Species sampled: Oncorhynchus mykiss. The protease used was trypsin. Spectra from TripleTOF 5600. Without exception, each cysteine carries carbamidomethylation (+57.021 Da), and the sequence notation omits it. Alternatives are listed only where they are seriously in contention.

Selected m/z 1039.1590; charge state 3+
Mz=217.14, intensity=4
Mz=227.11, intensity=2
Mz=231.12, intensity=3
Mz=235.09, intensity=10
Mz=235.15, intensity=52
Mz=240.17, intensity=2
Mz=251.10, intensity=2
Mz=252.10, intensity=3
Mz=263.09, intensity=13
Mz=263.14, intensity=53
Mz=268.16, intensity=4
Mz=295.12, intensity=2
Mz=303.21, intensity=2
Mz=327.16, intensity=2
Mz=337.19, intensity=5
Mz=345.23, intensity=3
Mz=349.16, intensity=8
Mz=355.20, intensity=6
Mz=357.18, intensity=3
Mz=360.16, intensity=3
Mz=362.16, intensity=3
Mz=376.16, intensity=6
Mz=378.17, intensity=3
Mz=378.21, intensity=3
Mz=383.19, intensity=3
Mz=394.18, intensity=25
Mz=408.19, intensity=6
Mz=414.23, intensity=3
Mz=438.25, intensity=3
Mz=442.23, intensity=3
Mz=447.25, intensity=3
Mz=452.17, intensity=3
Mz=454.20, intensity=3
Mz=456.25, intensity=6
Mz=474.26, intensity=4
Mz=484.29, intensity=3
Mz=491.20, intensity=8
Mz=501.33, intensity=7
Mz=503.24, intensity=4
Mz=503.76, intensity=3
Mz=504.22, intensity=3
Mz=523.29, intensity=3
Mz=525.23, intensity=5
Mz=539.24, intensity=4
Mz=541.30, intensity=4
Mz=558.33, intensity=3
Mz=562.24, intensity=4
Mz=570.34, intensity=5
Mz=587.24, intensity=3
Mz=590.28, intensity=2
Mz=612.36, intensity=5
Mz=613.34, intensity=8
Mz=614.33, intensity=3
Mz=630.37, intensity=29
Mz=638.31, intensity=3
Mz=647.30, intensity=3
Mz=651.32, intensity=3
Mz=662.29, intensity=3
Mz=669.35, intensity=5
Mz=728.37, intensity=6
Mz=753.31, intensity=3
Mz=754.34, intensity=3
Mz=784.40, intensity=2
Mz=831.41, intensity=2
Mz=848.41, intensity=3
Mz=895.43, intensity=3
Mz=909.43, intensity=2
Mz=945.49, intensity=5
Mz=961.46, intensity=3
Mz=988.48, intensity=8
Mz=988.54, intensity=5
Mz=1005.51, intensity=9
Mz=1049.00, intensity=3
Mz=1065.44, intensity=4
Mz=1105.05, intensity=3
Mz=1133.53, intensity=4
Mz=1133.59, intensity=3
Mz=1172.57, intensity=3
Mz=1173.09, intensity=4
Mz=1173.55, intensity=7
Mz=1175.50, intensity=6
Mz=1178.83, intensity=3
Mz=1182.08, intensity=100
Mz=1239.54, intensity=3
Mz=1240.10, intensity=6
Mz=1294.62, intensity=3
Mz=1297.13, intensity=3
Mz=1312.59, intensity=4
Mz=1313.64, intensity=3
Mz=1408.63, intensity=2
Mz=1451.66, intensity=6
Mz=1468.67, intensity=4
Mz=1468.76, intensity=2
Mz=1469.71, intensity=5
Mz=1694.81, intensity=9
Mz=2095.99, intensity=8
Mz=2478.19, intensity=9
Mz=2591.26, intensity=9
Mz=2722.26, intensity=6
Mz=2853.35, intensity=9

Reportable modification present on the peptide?
None to report.

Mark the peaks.
| m/z | ion |
|---|---|
| 501.33 | y4 |
| 630.37 | y5 +E |
| 1005.51 | y8 +PYD |
| 1468.67 | y12 |
| 1694.81 | y14 +PE |
| 961.46 | y16++ +VQ |
| 2095.99 | y18 +SS |
| 1105.05 | y19++ +I |
| 1133.53 | y20++ +G |
| 1182.08 | y21++ +P |
| 2478.19 | y22 +D |
| 2591.26 | y23 +L |
| 2722.26 | y24 +M |
| 2853.35 | y25 +M |
| 263.14 | b2 +YV |
| 394.18 | b3 +M |
| 525.23 | b4 +M |
| 638.31 | b5 +L |
| 484.29 | y4-NH3 |
| 612.36 | y5-H2O |
| 613.34 | y5-NH3 |
| 728.37 | y6-NH3 |
| 988.48 | y8-NH3 |
| 1451.66 | y12-NH3 |
| 1173.09 | y21-H2O++ |
| 1173.55 | y21-NH3++ |
| 235.15 | a2 |
| 235.09 | int. MM-CO |
| 263.09 | int. MM |
| 268.16 | int. PGI |
| 355.20 | int. PGIS |
| 360.16 | int. MLD |
| 362.16 | int. VMM |
| 383.19 | int. LDPG |
| 442.23 | int. PGISS |
| 491.20 | int. MMLD |
| 541.30 | int. PGISSV |

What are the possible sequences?
YVMMLDPGISSVQPEGGYWPYDEGLRR [confident]

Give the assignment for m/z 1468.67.
The peak at m/z 1468.67 belongs to y12, i.e. the last 12 residues (GGYWPYDEGLRR), charge 1+.

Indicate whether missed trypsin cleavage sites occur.
The sequence shows 1: after R26.

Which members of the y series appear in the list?
y4, y5, y8, y12, y14, y16, y18, y19, y20, y21, y22, y23, y24 and y25.